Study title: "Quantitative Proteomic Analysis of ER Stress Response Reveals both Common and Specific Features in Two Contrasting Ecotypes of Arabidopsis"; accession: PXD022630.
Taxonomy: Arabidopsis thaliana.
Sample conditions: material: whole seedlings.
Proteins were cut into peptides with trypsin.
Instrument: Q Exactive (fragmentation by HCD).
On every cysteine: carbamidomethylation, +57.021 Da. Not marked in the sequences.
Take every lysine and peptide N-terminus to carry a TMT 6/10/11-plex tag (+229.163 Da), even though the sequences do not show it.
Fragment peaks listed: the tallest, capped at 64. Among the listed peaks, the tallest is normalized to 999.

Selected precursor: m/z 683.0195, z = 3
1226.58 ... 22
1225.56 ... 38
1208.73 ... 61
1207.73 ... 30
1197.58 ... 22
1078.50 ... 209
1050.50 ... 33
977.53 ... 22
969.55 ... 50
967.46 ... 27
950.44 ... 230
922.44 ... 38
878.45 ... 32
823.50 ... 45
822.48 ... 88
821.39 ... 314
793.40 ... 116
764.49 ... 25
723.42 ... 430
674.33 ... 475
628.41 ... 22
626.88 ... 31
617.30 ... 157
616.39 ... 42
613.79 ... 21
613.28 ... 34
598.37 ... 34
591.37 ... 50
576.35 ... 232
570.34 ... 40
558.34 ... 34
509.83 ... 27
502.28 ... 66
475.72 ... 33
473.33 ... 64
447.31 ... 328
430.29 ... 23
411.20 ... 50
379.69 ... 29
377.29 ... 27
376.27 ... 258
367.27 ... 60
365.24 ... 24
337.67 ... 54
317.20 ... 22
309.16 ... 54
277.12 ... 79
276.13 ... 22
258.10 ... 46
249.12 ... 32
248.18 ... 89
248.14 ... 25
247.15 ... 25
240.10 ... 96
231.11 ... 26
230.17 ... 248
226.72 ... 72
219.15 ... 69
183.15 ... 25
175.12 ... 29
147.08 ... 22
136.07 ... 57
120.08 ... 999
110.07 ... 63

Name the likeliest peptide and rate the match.
SANDGFEQFVFEAK
Confidence: 99%

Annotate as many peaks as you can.
120.08: imm. F | 674.33: b5 | 723.42: y4 | 447.31: y2 | 821.39: b6 | 376.27: y1 | 230.17: intact tag | 576.35: y3 | 950.44: b7 | 1078.50: b8 | 617.30: b4 | 793.40: a6 | 240.10: EQ-H2O internal | 277.12: FE internal | 219.15: FV-CO internal | 502.28: b3 | 969.55: y6 | 258.10: EQ internal | 922.44: a7 | 1225.56: b9 | 558.34: y3-H2O | 1050.50: a8 | 249.12: FE-CO internal | 247.15: FV internal | 248.14: QF-CO internal | 430.29: y2-NH3 | 317.20: b1 | 1226.58: b9 isotope | 276.13: QF internal | 1197.58: a9

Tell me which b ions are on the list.
b1, b3, b4, b5, b6, b7, b8 and b9.

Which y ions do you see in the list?
y1, y2, y3, y4 and y6.